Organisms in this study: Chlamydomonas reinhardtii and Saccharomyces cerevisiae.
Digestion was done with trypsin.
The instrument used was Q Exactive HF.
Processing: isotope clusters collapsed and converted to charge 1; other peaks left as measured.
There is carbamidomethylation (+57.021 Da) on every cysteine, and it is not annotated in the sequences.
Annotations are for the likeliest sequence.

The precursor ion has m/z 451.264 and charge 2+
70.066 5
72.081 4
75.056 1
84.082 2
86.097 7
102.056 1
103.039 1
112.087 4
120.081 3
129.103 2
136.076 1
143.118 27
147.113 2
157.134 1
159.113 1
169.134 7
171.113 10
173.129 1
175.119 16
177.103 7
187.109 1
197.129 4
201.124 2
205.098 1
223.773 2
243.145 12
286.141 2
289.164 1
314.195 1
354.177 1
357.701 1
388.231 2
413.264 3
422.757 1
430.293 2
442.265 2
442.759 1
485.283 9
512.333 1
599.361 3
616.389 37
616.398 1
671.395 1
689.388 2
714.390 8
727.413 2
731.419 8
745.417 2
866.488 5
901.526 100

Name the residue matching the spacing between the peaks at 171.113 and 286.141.
The separation is 115.028, consistent with aspartate (D) at residue mass 115.027.

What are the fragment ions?
imm V at 72.081 | imm L/I at 86.097 | imm R-17 at 112.087 | a2 at 143.118 | int SV-28 at 159.113 | b2 at 171.113 | y1 at 175.119 | int SV at 187.109 | b3 at 286.141 | y2-17 at 314.195 | y6-17^2+ at 357.701 | y3-17 at 413.264 | y7^2+ at 422.757 | y3 at 430.293 | precursor-18^2+ at 442.265 | precursor-17^2+ at 442.759 | y4-17 at 512.333 | y5-17 at 599.361 | y5 at 616.389 | y6-17 at 714.390 | b7 at 727.413 | y6 at 731.419 | precursor at 901.526

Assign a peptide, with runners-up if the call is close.
GIDSVVRR, probability 98%

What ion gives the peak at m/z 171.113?
The peak at m/z 171.113 is assigned to b2, which represents the first 2 residues (GI), charge 1+.

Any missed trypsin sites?
Missed cleavages: 1; C-terminal to R7.